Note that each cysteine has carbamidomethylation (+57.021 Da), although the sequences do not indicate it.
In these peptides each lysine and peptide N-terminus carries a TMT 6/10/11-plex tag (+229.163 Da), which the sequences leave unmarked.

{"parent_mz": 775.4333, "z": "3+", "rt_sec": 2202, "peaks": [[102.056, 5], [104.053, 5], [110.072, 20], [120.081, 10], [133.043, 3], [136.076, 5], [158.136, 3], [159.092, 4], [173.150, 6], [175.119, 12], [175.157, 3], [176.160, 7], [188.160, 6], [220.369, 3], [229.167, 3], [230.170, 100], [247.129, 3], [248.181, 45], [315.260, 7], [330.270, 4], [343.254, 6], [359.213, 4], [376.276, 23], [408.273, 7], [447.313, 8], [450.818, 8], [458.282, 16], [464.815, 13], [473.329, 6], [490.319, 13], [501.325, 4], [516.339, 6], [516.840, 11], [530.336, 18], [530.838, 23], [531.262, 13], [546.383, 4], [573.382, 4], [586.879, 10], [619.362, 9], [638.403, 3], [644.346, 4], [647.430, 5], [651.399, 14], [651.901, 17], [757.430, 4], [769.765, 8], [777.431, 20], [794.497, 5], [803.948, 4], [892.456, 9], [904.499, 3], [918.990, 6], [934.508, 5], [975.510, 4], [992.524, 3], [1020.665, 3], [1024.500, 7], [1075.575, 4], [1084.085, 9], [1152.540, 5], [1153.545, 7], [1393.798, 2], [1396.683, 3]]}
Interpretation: IDKLMIEMDGTENK
ID confidence: 99%
Also possible: -
PTMs: only the fixed ones | Bonds covered: 12 of 13 | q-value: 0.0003 | Protein match: Alpha-enolase (ENO1, P06733) | Measured neutral mass: 2323.278 Da | Stretches of unproven order: G10-T11
What each peak is: 102.056 is E immonium, 104.053 is M immonium, 230.170 is tag ion, 315.260 is a1+, 343.254 is b1+, 376.276 is y1+, 408.273 is b3++, 458.282 is b2+, 464.815 is b4++, 490.319 is y2+, 530.336 is b5++, 530.838 is b5++ isotope, 586.879 is b6++, 619.362 is y3+, 651.399 is b7++, 651.901 is b7++ isotope, 777.431 is y5+, 892.456 is y6+, 1152.540 is y8+, 1153.545 is y8+ isotope

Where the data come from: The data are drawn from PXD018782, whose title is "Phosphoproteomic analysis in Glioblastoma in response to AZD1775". The sample was sourced from Homo sapiens. The proteins had been digested by trypsin. Fragmentation technique: HCD.